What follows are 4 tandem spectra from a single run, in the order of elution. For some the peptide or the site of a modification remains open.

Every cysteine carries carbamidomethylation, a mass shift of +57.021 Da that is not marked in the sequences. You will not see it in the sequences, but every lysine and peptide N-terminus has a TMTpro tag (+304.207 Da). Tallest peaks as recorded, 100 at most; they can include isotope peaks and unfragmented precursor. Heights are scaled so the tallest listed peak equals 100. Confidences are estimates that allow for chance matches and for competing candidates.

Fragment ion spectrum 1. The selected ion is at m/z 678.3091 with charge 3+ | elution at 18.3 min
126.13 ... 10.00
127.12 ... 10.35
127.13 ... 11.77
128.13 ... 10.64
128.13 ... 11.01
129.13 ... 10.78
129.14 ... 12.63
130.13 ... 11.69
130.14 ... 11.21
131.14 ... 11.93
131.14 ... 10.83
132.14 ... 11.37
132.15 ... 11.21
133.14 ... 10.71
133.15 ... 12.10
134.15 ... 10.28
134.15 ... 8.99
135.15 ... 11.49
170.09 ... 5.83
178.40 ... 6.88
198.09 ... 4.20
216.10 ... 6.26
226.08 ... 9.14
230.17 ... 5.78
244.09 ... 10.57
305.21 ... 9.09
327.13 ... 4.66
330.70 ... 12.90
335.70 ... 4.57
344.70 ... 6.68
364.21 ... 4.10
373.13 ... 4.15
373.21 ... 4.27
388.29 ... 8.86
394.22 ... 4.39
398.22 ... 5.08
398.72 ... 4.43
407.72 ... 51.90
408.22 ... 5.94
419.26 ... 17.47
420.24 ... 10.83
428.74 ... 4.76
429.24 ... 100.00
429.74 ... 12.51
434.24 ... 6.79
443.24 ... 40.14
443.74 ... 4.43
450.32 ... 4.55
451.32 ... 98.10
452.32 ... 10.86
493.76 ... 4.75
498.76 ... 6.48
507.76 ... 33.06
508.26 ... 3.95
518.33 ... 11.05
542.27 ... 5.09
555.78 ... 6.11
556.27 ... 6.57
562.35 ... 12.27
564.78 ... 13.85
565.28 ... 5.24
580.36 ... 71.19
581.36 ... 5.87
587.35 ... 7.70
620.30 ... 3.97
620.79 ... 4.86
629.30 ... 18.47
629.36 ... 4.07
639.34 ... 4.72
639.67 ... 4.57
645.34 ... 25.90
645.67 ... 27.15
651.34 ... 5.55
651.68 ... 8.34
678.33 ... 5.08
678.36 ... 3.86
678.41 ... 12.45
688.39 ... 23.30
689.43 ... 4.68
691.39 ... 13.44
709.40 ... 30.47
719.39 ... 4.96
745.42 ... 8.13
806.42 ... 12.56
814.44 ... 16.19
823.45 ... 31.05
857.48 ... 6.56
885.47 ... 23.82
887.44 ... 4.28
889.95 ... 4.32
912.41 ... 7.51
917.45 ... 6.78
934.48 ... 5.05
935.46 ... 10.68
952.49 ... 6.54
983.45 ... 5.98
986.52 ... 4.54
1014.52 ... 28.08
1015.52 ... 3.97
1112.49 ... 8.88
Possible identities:
- NVS(ph)TGS(ph)AENEEK	90%
- NVST(ph)GS(ph)AENEEK	10%
Localization is not certain.
Elemental formula: C65[13C]14H133N17[15N]4O36P2; Species: Homo sapiens; Measured neutral mass: 2031.905 Da
Fragment annotation for the leading candidate: [(451.32, "y1"), (580.36, "y2"), (823.45, "y4"), (709.40, "y3"), (688.39, "b4-H3PO4"), (419.26, "b1"), (691.39, "y3-H2O"), (129.14, "tag reporter"), (806.42, "y4-NH3"), (562.35, "y2-H2O"), (133.15, "tag reporter"), (131.14, "tag reporter"), (127.13, "tag reporter"), (130.13, "tag reporter"), (135.15, "tag reporter"), (132.14, "tag reporter"), (130.14, "tag reporter"), (132.15, "tag reporter"), (518.33, "b2"), (128.13, "tag reporter"), (452.32, "y1 13C"), (131.14, "tag reporter"), (129.13, "tag reporter"), (133.14, "tag reporter"), (935.46, "y5-NH3"), (128.13, "tag reporter"), (127.12, "tag reporter"), (134.15, "tag reporter"), (126.13, "tag reporter"), (305.21, "cleaved tag"), (134.15, "tag reporter"), (1112.49, "b8-H3PO4"), (745.42, "b5-H3PO4"), (587.35, "b3-H3PO4"), (912.41, "b6-H3PO4"), (952.49, "y5"), (983.45, "b7-H3PO4"), (581.36, "y2 13C"), (934.48, "y5-H2O"), (373.13, "int ENE")]

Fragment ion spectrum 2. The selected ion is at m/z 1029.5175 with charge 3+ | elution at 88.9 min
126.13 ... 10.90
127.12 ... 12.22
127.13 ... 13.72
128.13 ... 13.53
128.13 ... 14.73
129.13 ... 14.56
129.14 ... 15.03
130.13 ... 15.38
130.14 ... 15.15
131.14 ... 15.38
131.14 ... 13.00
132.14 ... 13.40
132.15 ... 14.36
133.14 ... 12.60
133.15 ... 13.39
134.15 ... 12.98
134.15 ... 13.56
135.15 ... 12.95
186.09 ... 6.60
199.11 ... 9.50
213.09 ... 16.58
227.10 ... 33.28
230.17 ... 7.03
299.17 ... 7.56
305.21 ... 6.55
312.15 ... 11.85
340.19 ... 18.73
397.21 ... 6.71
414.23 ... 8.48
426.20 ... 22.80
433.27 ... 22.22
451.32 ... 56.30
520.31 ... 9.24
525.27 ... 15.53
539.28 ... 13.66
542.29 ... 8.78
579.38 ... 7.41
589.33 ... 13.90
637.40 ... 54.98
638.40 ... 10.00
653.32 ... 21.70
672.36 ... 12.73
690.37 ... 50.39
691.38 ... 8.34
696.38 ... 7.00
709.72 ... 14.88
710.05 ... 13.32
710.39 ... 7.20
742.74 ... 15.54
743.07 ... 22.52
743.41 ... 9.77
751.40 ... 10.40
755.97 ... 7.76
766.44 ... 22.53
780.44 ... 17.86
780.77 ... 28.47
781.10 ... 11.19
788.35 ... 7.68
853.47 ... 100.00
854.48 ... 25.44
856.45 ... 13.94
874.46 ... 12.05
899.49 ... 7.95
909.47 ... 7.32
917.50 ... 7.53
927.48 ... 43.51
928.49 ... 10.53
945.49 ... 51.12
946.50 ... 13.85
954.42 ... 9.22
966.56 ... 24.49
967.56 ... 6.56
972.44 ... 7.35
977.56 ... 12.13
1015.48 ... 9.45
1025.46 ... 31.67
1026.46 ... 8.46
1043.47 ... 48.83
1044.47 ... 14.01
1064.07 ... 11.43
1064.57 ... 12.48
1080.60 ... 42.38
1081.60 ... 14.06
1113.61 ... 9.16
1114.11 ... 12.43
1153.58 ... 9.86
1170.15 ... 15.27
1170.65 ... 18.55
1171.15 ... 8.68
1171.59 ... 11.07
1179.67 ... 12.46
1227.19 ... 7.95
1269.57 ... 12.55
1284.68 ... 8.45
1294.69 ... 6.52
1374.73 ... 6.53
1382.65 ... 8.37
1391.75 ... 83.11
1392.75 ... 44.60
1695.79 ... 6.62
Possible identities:
- QSS(ph)TPSAPELGQQPDVNISEWK	65%
- QSST(ph)PSAPELGQQPDVNISEWK	30%
Localization is not certain.
Species: Homo sapiens; Measured neutral mass: 3085.531 Da
Fragment annotation for the leading candidate: [(853.47, "y4"), (1391.75, "y9"), (451.32, "y1"), (637.40, "y2"), (945.49, "b7-H3PO4"), (690.37, "b4-H3PO4"), (1043.47, "b7"), (1392.75, "y9 13C"), (1080.60, "y6"), (227.10, "int PE"), (1025.46, "b7-H2O"), (854.48, "y4 13C"), (966.56, "y5"), (426.20, "int PDVN"), (766.44, "y3"), (433.27, "b1"), (653.32, "int PELGQQ"), (340.19, "int PEL"), (213.09, "int PD"), (525.27, "int PELGQ"), (130.13, "tag reporter"), (131.14, "tag reporter"), (130.14, "tag reporter"), (129.14, "tag reporter"), (128.13, "tag reporter"), (129.13, "tag reporter"), (132.15, "tag reporter"), (1081.60, "y6 13C"), (1044.47, "b7 13C"), (589.33, "b3-H3PO4"), (946.50, "b7-H3PO4 13C"), (127.13, "tag reporter"), (539.28, "int PDVNI"), (134.15, "tag reporter"), (128.13, "tag reporter"), (132.14, "tag reporter"), (133.15, "tag reporter"), (131.14, "tag reporter"), (134.15, "tag reporter"), (135.15, "tag reporter"), (133.14, "tag reporter"), (1269.57, "b9"), (1179.67, "y7"), (127.12, "tag reporter"), (874.46, "b6-H3PO4"), (312.15, "int PDV"), (1171.59, "b9-H3PO4"), (126.13, "tag reporter"), (751.40, "y10-H2O^2+"), (638.40, "y2 13C"), (199.11, "int TP"), (1015.48, "a7"), (520.31, "b2"), (954.42, "b6-H2O"), (414.23, "int VNIS"), (1026.46, "b7-H2O 13C"), (1284.68, "b10-H3PO4"), (1382.65, "b10"), (691.38, "b4-H3PO4 13C"), (788.35, "b4"), (299.17, "int LGQ"), (972.44, "b6"), (696.38, "y9^2+"), (397.21, "int PELG"), (1695.79, "b13"), (186.09, "int GQ"), (967.56, "y5 13C"), (305.21, "cleaved tag"), (1374.73, "y9-NH3"), (1294.69, "y8")]

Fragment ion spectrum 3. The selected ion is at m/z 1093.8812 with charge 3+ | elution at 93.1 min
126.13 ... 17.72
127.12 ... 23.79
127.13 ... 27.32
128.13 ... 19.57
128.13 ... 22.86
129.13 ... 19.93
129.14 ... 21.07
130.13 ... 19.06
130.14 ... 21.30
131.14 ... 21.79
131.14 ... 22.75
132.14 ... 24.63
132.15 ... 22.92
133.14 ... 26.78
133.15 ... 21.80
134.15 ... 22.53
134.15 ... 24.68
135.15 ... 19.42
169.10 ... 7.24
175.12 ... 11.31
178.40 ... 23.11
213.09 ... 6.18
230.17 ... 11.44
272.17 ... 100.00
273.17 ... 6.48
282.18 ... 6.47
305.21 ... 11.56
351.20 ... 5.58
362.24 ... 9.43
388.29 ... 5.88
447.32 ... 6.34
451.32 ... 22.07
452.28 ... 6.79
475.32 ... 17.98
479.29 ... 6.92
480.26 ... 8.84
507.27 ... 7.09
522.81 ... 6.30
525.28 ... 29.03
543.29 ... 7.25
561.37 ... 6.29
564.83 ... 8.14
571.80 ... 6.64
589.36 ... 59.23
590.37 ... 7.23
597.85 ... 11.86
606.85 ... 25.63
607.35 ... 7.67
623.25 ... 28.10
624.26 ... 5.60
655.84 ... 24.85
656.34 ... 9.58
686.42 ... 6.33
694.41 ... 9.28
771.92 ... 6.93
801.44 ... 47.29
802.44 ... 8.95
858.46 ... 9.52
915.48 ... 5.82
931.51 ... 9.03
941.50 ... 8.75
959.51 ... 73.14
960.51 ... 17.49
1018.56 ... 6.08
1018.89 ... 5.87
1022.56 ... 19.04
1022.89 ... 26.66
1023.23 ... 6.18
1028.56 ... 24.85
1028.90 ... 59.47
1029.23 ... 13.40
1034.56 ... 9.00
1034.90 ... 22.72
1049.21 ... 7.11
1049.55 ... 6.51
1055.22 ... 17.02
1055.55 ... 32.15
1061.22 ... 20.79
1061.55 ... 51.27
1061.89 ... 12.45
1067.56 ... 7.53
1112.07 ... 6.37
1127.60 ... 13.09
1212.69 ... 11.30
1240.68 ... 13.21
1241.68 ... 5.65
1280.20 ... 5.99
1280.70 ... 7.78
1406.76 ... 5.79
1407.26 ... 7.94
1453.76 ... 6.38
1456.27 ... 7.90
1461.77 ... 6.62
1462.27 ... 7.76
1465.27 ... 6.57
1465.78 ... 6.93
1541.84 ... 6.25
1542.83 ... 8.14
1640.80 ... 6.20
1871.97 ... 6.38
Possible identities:
- GLNPDGTPALSTLGGFS(ph)PASKPSS(ph)PR	98%
Elemental formula: C125[13C]14H227N33[15N]4O49P2; Species: Homo sapiens; Measured neutral mass: 3278.622 Da
Fragment annotation: [(272.17, "y2"), (959.51, "b7"), (589.36, "b3"), (1061.55, "precursor-H3PO4^3+ 13C"), (801.44, "b5"), (525.28, "y5-H3PO4"), (623.25, "y5"), (127.13, "tag reporter"), (133.14, "tag reporter"), (606.85, "y9-H3PO4^2+"), (655.84, "y9^2+"), (134.15, "tag reporter"), (132.14, "tag reporter"), (127.12, "tag reporter"), (132.15, "tag reporter"), (128.13, "tag reporter"), (131.14, "tag reporter"), (134.15, "tag reporter"), (133.15, "tag reporter"), (131.14, "tag reporter"), (130.14, "tag reporter"), (129.14, "tag reporter"), (1061.22, "precursor-H3PO4^3+"), (129.13, "tag reporter"), (128.13, "tag reporter"), (135.15, "tag reporter"), (130.13, "tag reporter"), (475.32, "b2"), (126.13, "tag reporter"), (960.51, "b7 13C"), (1240.68, "b10"), (1127.60, "b9"), (1061.89, "precursor-H3PO4^3+ 13C2"), (305.21, "cleaved tag"), (175.12, "y1"), (1212.69, "y9-H3PO4"), (656.34, "y9^2+ 13C"), (858.46, "b6"), (362.24, "b1"), (931.51, "a7"), (802.44, "b5 13C"), (941.50, "b7-H2O"), (1542.83, "b13 13C"), (1280.70, "b21-H3PO4^2+ 13C"), (607.35, "y9-H3PO4^2+ 13C"), (169.10, "int PA"), (590.37, "b3 13C"), (479.29, "y6-H3PO4^2+"), (571.80, "y7^2+"), (273.17, "y2 13C"), (282.18, "int PAL"), (1871.97, "b17-H3PO4"), (1112.07, "y19-H3PO4^2+"), (447.32, "a2"), (686.42, "b4"), (522.81, "y7-H3PO4^2+"), (561.37, "a3"), (1541.84, "b13"), (1640.80, "y13-H3PO4"), (213.09, "int PD"), (1280.20, "b21-H3PO4^2+"), (1241.68, "b10 13C"), (624.26, "y5 13C")]

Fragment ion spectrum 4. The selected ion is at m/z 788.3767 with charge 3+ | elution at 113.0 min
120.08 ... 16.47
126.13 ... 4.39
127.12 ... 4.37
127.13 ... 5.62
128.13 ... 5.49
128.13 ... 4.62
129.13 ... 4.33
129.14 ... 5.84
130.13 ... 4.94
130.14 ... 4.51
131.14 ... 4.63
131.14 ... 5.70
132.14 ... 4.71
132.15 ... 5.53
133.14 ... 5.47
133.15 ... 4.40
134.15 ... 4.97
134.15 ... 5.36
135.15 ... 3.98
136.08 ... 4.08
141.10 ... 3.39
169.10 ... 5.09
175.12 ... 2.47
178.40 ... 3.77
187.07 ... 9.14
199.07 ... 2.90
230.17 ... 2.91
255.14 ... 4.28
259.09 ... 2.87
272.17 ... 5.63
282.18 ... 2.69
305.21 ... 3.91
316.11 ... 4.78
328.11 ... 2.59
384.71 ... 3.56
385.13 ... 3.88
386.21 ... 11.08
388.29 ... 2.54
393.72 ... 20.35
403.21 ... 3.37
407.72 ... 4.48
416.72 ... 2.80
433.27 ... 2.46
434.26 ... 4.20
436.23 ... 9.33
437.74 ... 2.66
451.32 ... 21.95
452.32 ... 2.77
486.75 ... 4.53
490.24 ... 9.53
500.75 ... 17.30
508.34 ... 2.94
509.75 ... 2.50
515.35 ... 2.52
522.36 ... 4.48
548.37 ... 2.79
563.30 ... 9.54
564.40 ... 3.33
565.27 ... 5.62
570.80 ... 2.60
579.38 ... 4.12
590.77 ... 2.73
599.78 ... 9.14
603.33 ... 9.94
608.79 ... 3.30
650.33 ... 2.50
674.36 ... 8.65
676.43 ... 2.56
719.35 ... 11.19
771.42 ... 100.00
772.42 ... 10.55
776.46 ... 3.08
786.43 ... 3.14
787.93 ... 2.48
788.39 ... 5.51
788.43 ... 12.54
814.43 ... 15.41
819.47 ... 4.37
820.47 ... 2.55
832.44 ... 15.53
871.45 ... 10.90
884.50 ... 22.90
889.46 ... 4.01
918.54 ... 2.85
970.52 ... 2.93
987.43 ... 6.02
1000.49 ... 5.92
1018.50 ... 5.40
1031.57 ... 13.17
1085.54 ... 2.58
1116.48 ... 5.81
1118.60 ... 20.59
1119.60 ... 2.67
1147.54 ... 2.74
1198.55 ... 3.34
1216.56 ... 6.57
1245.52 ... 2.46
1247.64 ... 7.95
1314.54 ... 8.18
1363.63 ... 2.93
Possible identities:
- EESS(ph)LGEESFLPALSMPR	95%
Elemental formula: C93[13C]7H161N22[15N]2O37PS; Species: Homo sapiens; Measured neutral mass: 2362.108 Da
Fragment annotation: [(771.42, "y7"), (884.50, "y8"), (1118.60, "y10"), (120.08, "immonium F"), (832.44, "b5-H3PO4"), (1031.57, "y9"), (719.35, "b4-H3PO4"), (386.21, "y7^2+"), (772.42, "y7 13C"), (603.33, "y5"), (563.30, "b2"), (490.24, "y4"), (187.07, "int GE"), (674.36, "y6"), (1314.54, "b9-H2O"), (1247.64, "y11"), (987.43, "b6"), (129.14, "tag reporter"), (1116.48, "b7"), (131.14, "tag reporter"), (272.17, "y2"), (127.13, "tag reporter"), (132.15, "tag reporter"), (128.13, "tag reporter"), (133.14, "tag reporter"), (1018.50, "b7-H3PO4"), (134.15, "tag reporter"), (169.10, "int PA"), (134.15, "tag reporter"), (130.13, "tag reporter"), (316.11, "int GEE"), (132.14, "tag reporter"), (131.14, "tag reporter"), (128.13, "tag reporter"), (130.14, "tag reporter"), (133.15, "tag reporter"), (126.13, "tag reporter"), (127.12, "tag reporter"), (129.13, "tag reporter"), (255.14, "y2-NH3"), (434.26, "b1"), (889.46, "b6-H3PO4"), (135.15, "tag reporter"), (305.21, "cleaved tag"), (141.10, "int PA-CO"), (403.21, "y3"), (259.09, "int EE"), (1147.54, "b8-H3PO4"), (282.18, "int LPA"), (1119.60, "y10 13C"), (650.33, "b3"), (175.12, "y1"), (1245.52, "b8")]

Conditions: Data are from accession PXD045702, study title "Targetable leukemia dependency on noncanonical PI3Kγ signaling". The biological material was derived from Homo sapiens. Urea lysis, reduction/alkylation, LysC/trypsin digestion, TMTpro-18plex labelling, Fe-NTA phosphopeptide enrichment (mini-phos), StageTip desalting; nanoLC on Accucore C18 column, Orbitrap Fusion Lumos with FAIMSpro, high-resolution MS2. Recorded for this sample: extract: phosphopeptide enrichment (Fe-NTA). Digestion was done with trypsin. The peptide ions were fragmented by HCD; the mass spectrometer was Orbitrap Fusion Lumos.